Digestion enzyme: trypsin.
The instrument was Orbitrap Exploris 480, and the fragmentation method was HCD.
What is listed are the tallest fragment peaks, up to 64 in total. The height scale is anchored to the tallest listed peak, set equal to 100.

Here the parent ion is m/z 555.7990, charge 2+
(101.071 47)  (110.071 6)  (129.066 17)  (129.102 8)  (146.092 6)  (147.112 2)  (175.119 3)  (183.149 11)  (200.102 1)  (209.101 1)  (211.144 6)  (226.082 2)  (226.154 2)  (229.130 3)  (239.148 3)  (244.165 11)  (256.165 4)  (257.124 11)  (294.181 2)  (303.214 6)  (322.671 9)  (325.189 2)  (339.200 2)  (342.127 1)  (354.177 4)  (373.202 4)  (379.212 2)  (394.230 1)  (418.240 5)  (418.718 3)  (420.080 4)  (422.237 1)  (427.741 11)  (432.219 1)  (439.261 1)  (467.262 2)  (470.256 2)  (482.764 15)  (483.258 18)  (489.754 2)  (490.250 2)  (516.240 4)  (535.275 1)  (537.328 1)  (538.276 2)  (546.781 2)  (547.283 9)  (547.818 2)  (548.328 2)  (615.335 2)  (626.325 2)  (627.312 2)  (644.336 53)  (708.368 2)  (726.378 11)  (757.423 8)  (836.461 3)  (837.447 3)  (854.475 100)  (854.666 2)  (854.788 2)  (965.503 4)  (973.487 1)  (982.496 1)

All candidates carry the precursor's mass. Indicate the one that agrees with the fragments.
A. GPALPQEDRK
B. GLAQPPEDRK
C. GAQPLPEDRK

Candidate C. b and y ions that find a matching peak: 5 for A, 7 for B and 14 for C.

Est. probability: 99%
Interpreted peaks: 854.475 -> y7; 644.336 -> y5; 101.071 -> a2; 483.258 -> y8-NH3^2; 129.066 -> b2; 482.764 -> y8-H2O^2; 427.741 -> y7^2; 257.124 -> b3; 183.149 -> PL-CO internal; 322.671 -> y5^2; 547.283 -> y4; 129.102 -> y1-H2O; 757.423 -> y6; 303.214 -> y2; 211.144 -> PL internal; 418.240 -> y3; 354.177 -> b4; 965.503 -> y8-NH3; 229.130 -> a3; 837.447 -> y7-NH3; 836.461 -> y7-H2O; 147.112 -> y1; 627.312 -> y5-NH3; 379.212 -> y6^2; 626.325 -> y5-H2O; 467.262 -> b5; 339.200 -> QPL internal; 708.368 -> PLPEDR internal; 342.127 -> PED internal; 200.102 -> AQ internal